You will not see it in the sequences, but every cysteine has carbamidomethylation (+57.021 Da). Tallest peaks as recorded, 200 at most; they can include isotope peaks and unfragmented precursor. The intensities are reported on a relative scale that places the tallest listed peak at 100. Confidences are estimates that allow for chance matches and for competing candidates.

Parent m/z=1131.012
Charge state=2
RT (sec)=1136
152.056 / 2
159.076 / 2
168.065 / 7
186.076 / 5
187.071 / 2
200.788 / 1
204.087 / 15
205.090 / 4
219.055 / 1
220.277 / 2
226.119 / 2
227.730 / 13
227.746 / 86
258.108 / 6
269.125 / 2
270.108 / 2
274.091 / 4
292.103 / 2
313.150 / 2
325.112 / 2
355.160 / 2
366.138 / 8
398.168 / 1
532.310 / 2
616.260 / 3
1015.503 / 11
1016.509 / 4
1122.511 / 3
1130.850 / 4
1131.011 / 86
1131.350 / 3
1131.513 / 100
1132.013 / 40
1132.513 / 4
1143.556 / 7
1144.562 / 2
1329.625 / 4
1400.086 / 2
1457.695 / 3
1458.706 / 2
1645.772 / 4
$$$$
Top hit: AGEASAESTGAADGAPQEEGEAKK (fairly confident)
PTMs: none
Elemental formula: C90H145N27O41
Share of listed intensity explained: 63%
Bond coverage: 7 of 23
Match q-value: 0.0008
Residues the ladder does not order: A1-E3, A4-E7, S8-T9, G10-A11, A12-D13, G14-A15, P16-E19, G20-K24
Fragment matches:
y5 532.310
y9 1015.503
y11 1143.556
y13 1329.625
y15 1457.695
y17 1645.772
b3 258.108
b7 616.260
b5-H2O 398.168
precursor-NH3^2+ 1122.511
precursor^2+ 1131.011
internal GAP 226.119
internal PQE 355.160
y9 iso1 1016.509
precursor^2+ iso1 1131.513
precursor^2+ iso2 1132.013
precursor^2+ iso3 1132.513
y11 iso1 1144.562
y15 iso1 1458.706

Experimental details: The protease used was trypsin. Fragmentation technique: HCD.